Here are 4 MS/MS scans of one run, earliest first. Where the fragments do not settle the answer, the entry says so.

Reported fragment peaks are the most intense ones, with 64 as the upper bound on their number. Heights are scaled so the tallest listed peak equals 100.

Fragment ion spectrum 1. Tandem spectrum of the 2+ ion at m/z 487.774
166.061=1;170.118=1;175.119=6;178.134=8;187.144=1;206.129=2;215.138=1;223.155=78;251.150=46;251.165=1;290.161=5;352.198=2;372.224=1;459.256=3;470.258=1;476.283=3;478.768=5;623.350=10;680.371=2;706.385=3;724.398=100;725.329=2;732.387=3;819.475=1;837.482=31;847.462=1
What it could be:
- HITFSK(hib)R 0.90
PTMs: hydroxyisobutyrylation on K6
Chemical formula: C44H71N13O12
Theoretical neutral mass: 973.5345 Da
Backbone bonds with an ion: 5 of 6
Residues the ladder does not order: S5-K6
Labelled peaks: {"y_1": 175.119, "internal IT-28": 187.144, "internal IT": 215.138, "a_2": 223.155, "b_2": 251.150, "b_3": 352.198, "y_2-17": 372.224, "y_3-17": 459.256, "y_3": 476.283, "prec-18^2": 478.768, "y_4": 623.350, "y_5-18": 706.385, "y_5": 724.398, "y_6-18": 819.475, "y_6": 837.482}

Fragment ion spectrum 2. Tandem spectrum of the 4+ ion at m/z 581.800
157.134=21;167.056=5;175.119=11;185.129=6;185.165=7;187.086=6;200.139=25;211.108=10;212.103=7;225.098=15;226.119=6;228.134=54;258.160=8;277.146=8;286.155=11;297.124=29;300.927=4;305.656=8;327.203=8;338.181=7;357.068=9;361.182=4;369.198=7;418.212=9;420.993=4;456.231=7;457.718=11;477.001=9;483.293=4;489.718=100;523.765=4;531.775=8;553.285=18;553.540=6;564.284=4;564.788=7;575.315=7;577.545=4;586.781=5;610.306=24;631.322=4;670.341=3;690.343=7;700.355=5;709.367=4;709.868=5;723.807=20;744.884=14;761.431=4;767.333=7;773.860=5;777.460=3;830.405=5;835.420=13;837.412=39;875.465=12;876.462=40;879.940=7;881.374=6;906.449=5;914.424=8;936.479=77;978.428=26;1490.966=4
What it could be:
- NLSHLVLTLC(cam)HEAPQGPSHGR picked at isotope +1 0.99
PTMs: carbamidomethylation on C10
Chemical formula: C99H159N33O30S
Theoretical neutral mass: 2322.1651 Da
Backbone bonds with an ion: 14 of 20
Residues the ladder does not order: N1-L2, T8-C10, H11-E12, P14-Q15, H19-G20
Labelled peaks: {"y_1": 175.119, "a_2": 200.139, "b_2-17": 211.108, "b_2": 228.134, "y_5^2": 277.146, "y_6^2": 305.656, "internal LSH": 338.181, "y_3": 369.198, "y_8^2": 418.212, "y_4": 456.231, "y_5": 553.285, "y_11^2": 586.781, "y_6": 610.306, "y_18^3": 670.341, "b_12-18^2": 700.355, "b_12^2": 709.367, "b_12^2 13C": 709.868, "b_13^2": 744.884, "y_14^2": 773.860, "b_7": 777.460, "y_15^2": 830.405, "y_8": 835.420, "y_16^2": 879.940, "y_9": 906.449, "y_17^2": 936.479}

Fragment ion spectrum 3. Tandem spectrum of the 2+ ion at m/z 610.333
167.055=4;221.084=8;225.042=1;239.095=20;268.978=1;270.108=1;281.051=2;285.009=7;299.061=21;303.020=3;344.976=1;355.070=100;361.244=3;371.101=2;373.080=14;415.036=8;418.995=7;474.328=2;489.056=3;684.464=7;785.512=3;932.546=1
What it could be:
- ASEM(ox)TPLLK(hib)K 0.35
- something else 0.65
Labelled peaks: {"b_3-18": 270.108, "y_2": 361.244, "y_3": 474.328, "y_5": 684.464, "y_6": 785.512, "y_7": 932.546}

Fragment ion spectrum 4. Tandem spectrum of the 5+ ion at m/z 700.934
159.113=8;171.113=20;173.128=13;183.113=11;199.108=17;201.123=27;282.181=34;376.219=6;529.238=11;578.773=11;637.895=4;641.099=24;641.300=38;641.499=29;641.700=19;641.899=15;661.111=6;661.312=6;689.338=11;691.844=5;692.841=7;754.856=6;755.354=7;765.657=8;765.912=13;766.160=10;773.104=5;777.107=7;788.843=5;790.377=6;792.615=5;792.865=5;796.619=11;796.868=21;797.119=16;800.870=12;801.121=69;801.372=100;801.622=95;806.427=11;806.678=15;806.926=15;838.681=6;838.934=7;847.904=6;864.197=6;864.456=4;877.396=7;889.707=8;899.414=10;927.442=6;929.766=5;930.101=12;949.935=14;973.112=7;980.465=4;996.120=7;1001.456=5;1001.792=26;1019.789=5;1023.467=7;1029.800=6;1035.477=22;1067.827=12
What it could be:
- LSVPTSEWQRGDVFTCSVMHEALHNHYTQK 0.90
PTMs: none
Chemical formula: C153H230N44O47S2
Theoretical neutral mass: 3499.6401 Da
Backbone bonds with an ion: 14 of 29
Residues the ladder does not order: L1-S2, S6-E7, W8-V13, S17-V18, H20-L23, N25-Y27, T28-K30
Labelled peaks: {"a_2": 173.128, "b_2-18": 183.113, "b_2": 201.123, "b_3-18": 282.181, "y_3": 376.219, "y_27^5": 641.099, "y_27^5 13C": 641.300, "y_27^5 13C2": 641.499, "y_27^5 13C3": 641.700, "y_11^2": 689.338, "y_12^2": 754.856, "y_12^2 13C": 755.354, "y_6": 790.377, "y_14^2": 847.904, "y_15^2": 899.414, "y_7": 927.442, "y_23^3": 929.766, "y_23^3 13C": 930.101, "y_16^2": 949.935, "y_25^3": 1001.792, "y_17^2": 1023.467, "y_26^3": 1035.477, "y_27^3": 1067.827}

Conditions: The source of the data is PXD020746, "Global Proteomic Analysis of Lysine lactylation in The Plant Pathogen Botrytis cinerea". The protease used was trypsin. MS/MS on Q Exactive HF, fragmentation by HCD.